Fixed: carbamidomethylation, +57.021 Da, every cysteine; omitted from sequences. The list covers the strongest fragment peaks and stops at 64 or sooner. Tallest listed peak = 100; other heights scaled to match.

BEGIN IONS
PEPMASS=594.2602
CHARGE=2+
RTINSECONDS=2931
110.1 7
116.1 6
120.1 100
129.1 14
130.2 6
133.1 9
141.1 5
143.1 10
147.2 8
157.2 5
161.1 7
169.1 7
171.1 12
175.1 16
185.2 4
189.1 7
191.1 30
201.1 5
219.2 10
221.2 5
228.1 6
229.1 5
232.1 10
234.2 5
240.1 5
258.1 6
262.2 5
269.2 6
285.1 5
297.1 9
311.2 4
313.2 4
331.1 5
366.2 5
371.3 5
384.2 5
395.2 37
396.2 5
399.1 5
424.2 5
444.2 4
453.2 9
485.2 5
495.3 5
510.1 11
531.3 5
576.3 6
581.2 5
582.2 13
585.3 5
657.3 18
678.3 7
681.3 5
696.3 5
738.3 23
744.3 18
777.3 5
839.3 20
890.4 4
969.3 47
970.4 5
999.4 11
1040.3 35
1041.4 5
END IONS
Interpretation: FAD[-18.0106]AGSFDYGR
Assignment confidence: 0.85
Other possibilities: another sequence or form 0.15
Calculated mass: 1186.5043 Da
Precursor error: +1.3 ppm
Share of listed intensity explained: 41%
Measured neutral mass: 1186.506 Da
Residues whose order the peaks leave open: D3-G5
Assigned peaks: 969.3 y_9+ | 395.2 y_3+ | 1040.3 y_10+ | 191.1 a_2+ | 657.3 y_5+ | 744.3 y_6+ | 175.1 y_1+ | 510.1 y_4+ | 232.1 y_2+ | 219.2 b_2+ | 678.3 b_7+ | 201.1 b_2-H2O+ | 157.2 y_1-H2O+ | 531.3 b_6+ | 970.4 y_9+ M+1 | 396.2 y_3+ M+1 | 485.2 y_9++ | 585.3 precursor-H2O++ | 1041.4 y_10+ M+1 | 444.2 b_5+

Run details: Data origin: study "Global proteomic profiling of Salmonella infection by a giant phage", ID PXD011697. The material is from Salmonella phage SPN3US. Recorded for this sample: material: cells; medium: M9CA medium with glucose. Digestion: trypsin. Mass spectrometer used: Orbitrap Fusion Lumos. Low-resolution MS/MS; allow 0.5 m/z on fragment masses.